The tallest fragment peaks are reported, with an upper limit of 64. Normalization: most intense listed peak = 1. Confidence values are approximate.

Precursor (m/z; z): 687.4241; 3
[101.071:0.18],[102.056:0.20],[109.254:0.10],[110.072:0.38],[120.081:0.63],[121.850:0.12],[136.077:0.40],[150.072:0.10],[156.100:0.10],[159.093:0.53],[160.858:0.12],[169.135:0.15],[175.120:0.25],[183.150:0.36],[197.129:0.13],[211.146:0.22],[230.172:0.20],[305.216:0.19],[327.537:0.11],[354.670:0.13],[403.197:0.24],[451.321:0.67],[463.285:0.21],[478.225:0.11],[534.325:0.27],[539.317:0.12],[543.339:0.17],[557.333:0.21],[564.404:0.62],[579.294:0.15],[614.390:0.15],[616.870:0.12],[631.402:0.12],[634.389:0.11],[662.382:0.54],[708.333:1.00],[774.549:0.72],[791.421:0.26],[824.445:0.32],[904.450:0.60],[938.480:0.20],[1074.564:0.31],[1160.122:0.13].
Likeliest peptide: [TMTpro]-NC[Carbamidomethyl]EPVIGLVPILK[TMTpro] (99%)
Error: +7.0 ppm | Explained intensity: 37% | Backbone bonds with an ion: 7 of 12 | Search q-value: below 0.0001 | From protein: Small ribosomal subunit protein uS7m (Mrps7, Q80X85) | Location: 151-163 | Species: Mus musculus | Precursor neutral mass: 2059.250 Da
Annotation: 708.333 b3; 774.549 y4; 451.321 y1; 564.404 y2; 904.450 b5; 1074.564 b7; 102.056 imm. E; 305.216 intact tag; 579.294 b2

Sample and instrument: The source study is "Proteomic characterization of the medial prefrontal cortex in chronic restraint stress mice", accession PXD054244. This one is from Mus musculus. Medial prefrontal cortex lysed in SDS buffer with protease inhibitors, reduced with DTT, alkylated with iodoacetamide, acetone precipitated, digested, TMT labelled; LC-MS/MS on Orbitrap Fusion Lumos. For digestion, trypsin was used. Instrument for these spectra: Orbitrap Fusion Lumos.